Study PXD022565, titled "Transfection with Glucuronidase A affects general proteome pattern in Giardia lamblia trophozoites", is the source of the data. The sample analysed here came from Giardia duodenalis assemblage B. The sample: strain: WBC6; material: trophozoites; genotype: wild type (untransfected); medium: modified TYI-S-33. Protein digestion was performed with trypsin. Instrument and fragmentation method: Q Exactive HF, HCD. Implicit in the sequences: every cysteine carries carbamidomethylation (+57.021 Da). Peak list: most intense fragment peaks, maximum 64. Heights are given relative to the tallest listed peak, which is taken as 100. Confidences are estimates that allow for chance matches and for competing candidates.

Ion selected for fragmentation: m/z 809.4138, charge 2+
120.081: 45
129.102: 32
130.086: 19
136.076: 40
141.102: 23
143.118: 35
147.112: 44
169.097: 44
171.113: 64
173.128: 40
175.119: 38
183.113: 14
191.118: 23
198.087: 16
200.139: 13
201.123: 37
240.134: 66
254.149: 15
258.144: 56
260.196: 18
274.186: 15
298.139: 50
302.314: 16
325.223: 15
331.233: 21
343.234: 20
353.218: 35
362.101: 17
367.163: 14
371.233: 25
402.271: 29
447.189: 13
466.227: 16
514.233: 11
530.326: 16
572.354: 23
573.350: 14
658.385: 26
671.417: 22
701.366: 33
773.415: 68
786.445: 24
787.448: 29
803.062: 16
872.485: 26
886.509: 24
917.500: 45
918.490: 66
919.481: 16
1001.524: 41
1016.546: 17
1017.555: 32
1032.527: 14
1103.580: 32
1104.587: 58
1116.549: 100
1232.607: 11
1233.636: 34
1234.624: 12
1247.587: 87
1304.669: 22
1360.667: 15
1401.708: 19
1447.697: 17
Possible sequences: {"VASLMDDIDQQAAIK": "99%"}
Elemental formula: C68H116N18O25S; Calculated mass: 1616.8080 Da; Share of listed intensity explained: 51%; Backbone bonds with an ion: 13 of 14; Precursor neutral mass: 1616.813 Da; Order not shown by the fragments: V1-A2
Fragment assignments: y1-H2O 129.10; y1-NH3 130.09; a2 143.12; y1 147.11; b2 171.11; internal-SL-CO 173.13; internal-SL-H2O 183.11; internal-SL 201.12; b3-H2O 240.13; b3 258.14; y2 260.20; y3 331.23; a4 343.23; b4-H2O 353.22; internal-MDD 362.10; b4 371.23; y4 402.27; internal-SLMD 447.19; y5 530.33; y6 658.39; y7 773.42; y8 886.51; y9 1001.52; y10 1116.55; y11 1247.59; y12 1360.67; y13 1447.70